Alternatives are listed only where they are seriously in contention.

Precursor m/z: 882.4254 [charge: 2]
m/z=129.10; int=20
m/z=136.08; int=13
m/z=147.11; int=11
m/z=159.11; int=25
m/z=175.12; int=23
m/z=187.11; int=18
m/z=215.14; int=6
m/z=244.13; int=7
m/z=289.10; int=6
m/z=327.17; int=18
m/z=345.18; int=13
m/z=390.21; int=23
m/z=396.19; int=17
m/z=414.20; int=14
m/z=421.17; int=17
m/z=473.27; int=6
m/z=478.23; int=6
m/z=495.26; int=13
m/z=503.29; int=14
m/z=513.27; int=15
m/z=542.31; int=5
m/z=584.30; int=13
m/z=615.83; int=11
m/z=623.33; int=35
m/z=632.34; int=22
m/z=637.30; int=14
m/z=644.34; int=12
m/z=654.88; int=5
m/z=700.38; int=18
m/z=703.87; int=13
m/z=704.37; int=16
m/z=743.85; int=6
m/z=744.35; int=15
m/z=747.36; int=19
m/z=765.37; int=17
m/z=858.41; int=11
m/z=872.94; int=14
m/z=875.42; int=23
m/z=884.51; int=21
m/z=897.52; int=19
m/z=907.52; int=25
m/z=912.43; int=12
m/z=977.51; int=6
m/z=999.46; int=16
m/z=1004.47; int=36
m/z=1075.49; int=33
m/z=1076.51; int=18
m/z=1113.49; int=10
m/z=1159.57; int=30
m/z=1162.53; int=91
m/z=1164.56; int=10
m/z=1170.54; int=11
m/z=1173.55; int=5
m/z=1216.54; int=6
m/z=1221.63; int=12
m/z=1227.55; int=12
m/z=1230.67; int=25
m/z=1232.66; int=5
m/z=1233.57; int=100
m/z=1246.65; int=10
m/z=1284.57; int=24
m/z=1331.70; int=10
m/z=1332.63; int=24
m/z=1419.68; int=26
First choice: SVGTSVASAEQDELSQR, probability 0.99
Mods: none
Formula: C70H118N22O31
Precursor mass error: +1.6 ppm
Share of listed intensity explained: 49%
Cleavages seen: 14 of 16
Organism: Homo sapiens
Precursor neutral mass: 1762.836 Da
Ion assignments: 1233.57 [y11+] | 1162.53 [y10+] | 1004.47 [y8+] | 1075.49 [y9+] | 1419.68 [y13+] | 159.11 [a2+] | 1332.63 [y12+] | 390.21 [y3+] | 175.12 [y1+] | 875.42 [y7+] | 632.34 [y5+] | 747.36 [y6+] | 187.11 [b2+] | 327.17 [b4-H2O+] | 513.27 [b6-H2O+] | 503.29 [y4+] | 414.20 [b5-H2O+] | 584.30 [b7-H2O+] | 345.18 [b4+] | 244.13 [b3+] | 1216.54 [y11-NH3+]

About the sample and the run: Sample: Homo sapiens. Recorded for this sample: material: peripheral blood mononuclear cell nuclear extract; treatment: none (nuclear proteome); extract: nuclear extract, FASP digest; method: label-free, SAX fractionation; fraction: SAX pH 11. Fragmented by HCD.